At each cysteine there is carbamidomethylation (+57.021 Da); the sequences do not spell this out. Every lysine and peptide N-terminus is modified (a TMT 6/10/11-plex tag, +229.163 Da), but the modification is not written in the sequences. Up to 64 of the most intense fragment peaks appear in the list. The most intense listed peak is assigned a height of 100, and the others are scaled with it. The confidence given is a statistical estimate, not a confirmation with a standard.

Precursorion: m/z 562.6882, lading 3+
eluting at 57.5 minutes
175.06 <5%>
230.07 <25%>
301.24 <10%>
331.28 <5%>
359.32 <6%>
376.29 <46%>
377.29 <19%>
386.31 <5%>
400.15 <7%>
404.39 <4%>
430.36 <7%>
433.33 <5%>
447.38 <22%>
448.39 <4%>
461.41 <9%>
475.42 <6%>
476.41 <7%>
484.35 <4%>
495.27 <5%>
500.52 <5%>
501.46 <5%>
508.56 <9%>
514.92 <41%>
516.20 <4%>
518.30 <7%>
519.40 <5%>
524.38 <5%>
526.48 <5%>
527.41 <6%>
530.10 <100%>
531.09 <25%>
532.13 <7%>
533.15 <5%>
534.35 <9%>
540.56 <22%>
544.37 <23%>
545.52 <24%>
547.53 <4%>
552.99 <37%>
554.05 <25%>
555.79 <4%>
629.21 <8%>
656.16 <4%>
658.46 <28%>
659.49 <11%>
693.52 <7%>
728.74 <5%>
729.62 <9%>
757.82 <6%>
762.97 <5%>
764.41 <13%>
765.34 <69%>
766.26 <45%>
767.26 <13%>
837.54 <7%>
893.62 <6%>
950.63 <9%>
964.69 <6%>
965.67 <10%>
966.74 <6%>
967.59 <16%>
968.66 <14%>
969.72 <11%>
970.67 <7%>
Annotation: 376.29 (y1 +K), 658.46 (y4 +PGQ), 508.56 (y5^2 +K), 629.21 (y8^2 +AGL), 693.52 (y9^2 +E), 301.24 (b1 +A), 430.36 (b2 +E), 514.92 (b6^2), 656.16 (b9^2 +PGQ), 359.32 (y1-NH3), 544.37 (y3-NH3), 659.49 (y4 isotope)
Call: AEAGLKPGQK [firm, 98%]
Modifications: only the fixed ones
Theoretical neutral mass: 1685.0444 Da
Precursor mass error: -1.0 ppm
Bond coverage: 5 of 9
Protein: Valine--tRNA ligase (valS, Q5N3J4)
Observed mass: 1685.043 Da

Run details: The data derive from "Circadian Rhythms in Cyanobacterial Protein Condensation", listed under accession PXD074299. Source species: Synechococcus elongatus PCC 7942 = FACHB-805. The sample: strain: PCC 7942; time: dusk; extract: insoluble pellet fraction. Enzyme used for proteolysis: trypsin. MS2 spectra: CID, acquired on Orbitrap Fusion Lumos. The fragment scans are low resolution (about ±0.5 m/z).